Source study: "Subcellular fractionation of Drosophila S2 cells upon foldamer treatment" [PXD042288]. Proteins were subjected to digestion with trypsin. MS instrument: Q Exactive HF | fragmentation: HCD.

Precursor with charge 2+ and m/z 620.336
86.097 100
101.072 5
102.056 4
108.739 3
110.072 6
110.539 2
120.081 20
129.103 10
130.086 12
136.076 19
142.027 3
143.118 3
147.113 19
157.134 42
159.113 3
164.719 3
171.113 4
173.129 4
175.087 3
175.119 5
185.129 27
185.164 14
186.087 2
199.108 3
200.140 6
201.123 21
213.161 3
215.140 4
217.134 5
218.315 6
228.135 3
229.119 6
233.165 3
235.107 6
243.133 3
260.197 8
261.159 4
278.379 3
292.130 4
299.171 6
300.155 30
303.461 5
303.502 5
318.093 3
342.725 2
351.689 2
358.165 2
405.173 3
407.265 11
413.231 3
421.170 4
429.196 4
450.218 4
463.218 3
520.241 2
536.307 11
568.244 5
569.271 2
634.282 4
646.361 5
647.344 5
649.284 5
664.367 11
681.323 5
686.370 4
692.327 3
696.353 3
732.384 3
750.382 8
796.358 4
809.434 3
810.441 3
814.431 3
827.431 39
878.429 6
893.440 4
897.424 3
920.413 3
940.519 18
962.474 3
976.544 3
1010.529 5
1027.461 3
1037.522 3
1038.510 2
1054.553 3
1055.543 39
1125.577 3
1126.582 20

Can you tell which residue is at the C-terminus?
K, that is, lysine.

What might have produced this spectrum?
1) LAN[+0.9840]LYQEFIK [99%]

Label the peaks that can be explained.
mz,ion
86.097,immonium L/I
101.072,immonium Q
102.056,immonium E
120.081,immonium F
129.103,y1-H2O
130.086,y1-NH3
136.076,immonium Y
147.113,y1
157.134,a2
185.129,b2
201.123,N[+0.9840]L-CO internal
229.119,N[+0.9840]L internal
233.165,FI-CO internal
260.197,y2
261.159,FI internal
292.130,YQ internal
300.155,b3
407.265,y3
421.170,YQE internal
463.218,AN[+0.9840]LY internal
520.241,N[+0.9840]LYQ internal
536.307,y4
568.244,YQEF internal
646.361,y5-H2O
647.344,y5-NH3
664.367,y5
827.431,y6
940.519,y7
1037.522,y8-H2O
1038.510,y8-NH3
1055.543,y8
1126.582,y9

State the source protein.
Enolase (Eno, P15007), residues 344 to 353.

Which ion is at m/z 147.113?
mz=147.113; ion=y1; description=the last residue (K), charge 1+